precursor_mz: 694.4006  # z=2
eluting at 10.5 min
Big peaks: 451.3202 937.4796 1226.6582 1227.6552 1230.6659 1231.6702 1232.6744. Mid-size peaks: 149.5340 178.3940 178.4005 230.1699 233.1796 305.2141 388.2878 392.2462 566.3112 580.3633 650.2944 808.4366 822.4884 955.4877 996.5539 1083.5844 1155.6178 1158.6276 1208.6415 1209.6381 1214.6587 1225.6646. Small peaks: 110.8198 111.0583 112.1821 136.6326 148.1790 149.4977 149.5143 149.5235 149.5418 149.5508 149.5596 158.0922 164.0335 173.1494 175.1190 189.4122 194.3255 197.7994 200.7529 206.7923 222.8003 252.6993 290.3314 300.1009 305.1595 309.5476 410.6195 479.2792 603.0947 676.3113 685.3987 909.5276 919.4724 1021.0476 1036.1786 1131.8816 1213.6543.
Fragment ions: {"451.3202": "y(1)", "580.3633": "y(2)", "822.4884": "y(4)", "909.5276": "y(5)", "996.5539": "y(6)", "392.2462": "b(1)", "479.2792": "b(2)", "566.3112": "b(3)", "808.4366": "b(5)", "937.4796": "b(6)", "919.4724": "b(6)-18", "685.3987": "precursor-18^2", "305.2141": "cleaved tag"}
Hits:
- (tmtpro)-SSSELEK(tmtpro) [0.95]
Formula: C47[13C]14H104N10[15N]4O21 | Calculated mass: 1386.7852 Da | Precursor error: +1.1 ppm | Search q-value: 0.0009 | Residues the ladder does not order: E4-L5

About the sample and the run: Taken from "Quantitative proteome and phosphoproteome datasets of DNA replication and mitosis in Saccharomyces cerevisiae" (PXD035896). Source organism: Saccharomyces cerevisiae. The sample: strain: W303; material: cells; genotype: wild type; medium: YEPD (yeast extract, peptone, glucose); method: TMT isobaric labelling. The protease used was trypsin. Acquired with HCD fragmentation.